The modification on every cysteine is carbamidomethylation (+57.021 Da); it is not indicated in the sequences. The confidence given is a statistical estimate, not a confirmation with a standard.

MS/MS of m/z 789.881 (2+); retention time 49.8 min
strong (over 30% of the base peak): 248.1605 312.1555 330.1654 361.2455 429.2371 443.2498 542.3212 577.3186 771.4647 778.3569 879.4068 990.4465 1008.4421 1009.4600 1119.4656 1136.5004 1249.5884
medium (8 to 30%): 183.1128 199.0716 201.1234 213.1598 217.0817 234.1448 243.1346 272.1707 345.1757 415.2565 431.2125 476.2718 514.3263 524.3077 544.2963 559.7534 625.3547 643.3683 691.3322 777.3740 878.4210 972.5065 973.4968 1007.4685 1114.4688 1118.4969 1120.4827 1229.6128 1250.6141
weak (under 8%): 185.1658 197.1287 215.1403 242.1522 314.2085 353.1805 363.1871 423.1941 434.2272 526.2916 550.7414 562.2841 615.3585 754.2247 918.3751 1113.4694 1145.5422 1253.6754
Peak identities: y2 +SK 234.1448, y3 +Q[+0.9840] 363.1871, y4 +A 434.2272, y5 +Q 562.2841, y6 +E 691.3322, y7 +S 778.3569, y8 +T 879.4068, y9 +E 1008.4421, y10 +Q 1136.5004, y11 +L 1249.5884, b2 +LS 201.1234, b3 +E 330.1654, b4 +L 443.2498, b10 1145.5422, y3-H2O 345.1757, y9-H2O 990.4465, y10-H2O 1118.4969, y10-H2O++ 559.7534, b2-H2O 183.1128, b3-H2O 312.1555, a4 415.2565, internal-SE-H2O 199.0716, internal-EL-CO 215.1403, internal-SE 217.0817, internal-LQ 242.1522, internal-EL 243.1346
Rank 1: LSELQETSEQAQ[+0.9840]SK
Reliability: 98%
Close rivals: none
Theoretical neutral mass: 1577.7421 Da
Protein match: FK506-binding protein 15 (FKBP15, Q5T1M5)
Residues: 694-707
Species: Homo sapiens

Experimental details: Sampled organism(s): Homo sapiens. Conditions of this sample: run type: fraction series; material: cell lysate tryptic digest; method: 2D SCX-RP UHPLC-MS/MS, long gradients; fraction: SCX 10 mM salt step. The proteins underwent trypsin digestion. The fragments were produced by HCD.